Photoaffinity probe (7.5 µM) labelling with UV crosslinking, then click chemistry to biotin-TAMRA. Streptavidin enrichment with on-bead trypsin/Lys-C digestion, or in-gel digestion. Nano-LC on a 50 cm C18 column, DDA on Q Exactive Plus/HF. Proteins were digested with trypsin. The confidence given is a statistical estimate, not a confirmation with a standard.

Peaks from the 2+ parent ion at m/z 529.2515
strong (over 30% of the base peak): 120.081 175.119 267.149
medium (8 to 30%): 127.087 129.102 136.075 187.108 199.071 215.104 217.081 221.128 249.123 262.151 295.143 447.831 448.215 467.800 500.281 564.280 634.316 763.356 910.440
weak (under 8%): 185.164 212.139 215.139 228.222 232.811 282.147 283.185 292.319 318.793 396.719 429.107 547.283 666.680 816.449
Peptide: FFESVGESR
Probability: 0.99
Modifications: none
Theoretical neutral mass: 1056.4876 Da
Mass error: +0.8 ppm
Matched intensity: 60%
Bonds covered: 6 of 8
Protein match: Dynein heavy chain, cytoplasmic (PTSG_06350, F2UCN3)
Position in protein: 1101-1109
Taxon: Salpingoeca rosetta
Order not shown by the fragments: G6-E7
What each peak is: imm(F) (120.08) | a2 (267.15) | y1 (175.12) | y7 (763.36) | SV internal (187.11) | y2 (262.15) | y6 (634.32) | y4 (448.22) | b2 (295.14) | ES-H2O internal (199.07) | ES internal (217.08) | y5 (547.28)